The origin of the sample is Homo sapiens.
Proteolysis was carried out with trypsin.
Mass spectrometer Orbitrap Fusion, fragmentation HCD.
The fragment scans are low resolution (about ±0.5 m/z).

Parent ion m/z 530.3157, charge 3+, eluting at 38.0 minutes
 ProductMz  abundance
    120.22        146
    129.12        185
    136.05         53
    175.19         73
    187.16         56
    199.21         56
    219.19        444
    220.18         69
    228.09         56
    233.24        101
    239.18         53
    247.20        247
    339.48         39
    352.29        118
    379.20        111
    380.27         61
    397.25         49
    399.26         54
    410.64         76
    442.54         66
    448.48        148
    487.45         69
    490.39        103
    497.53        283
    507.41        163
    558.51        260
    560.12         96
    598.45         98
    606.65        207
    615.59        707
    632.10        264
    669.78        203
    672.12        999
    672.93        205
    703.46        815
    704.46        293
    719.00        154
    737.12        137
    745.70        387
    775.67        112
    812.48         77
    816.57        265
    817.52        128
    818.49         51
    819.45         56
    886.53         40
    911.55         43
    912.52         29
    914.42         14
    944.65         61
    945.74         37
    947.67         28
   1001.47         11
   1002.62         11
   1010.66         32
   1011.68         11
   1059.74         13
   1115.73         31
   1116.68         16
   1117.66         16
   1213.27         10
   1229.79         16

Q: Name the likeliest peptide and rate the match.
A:
- VFLNGNKLPVKGFR	almost certain, 99%

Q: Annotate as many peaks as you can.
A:
- 672.12: y12++
- 703.46: y6
- 615.59: y11++
- 219.19: a2
- 745.70: y13++
- 704.46: y6 isotope
- 497.53: y13+++
- 816.57: y7
- 558.51: y10++
- 247.20: b2
- 507.41: y4
- 448.48: y12+++
- 120.22: immonium F
- 817.52: y7 isotope
- 352.29: y6++
- 379.20: y3
- 490.39: y4-NH3
- 410.64: y11+++
- 175.19: y1
- 944.65: y8
- 886.53: b8
- 945.74: y8 isotope
- 1115.73: y10
- 1116.68: y10 isotope
- 1229.79: y11

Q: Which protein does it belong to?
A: DNA topoisomerase 2-alpha (TOP2A, P11388), residues 255 to 268.

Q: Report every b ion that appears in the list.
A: b2 and b8.

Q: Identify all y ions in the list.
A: y1, y3, y4, y6, y7, y8, y10, y11, y12 and y13.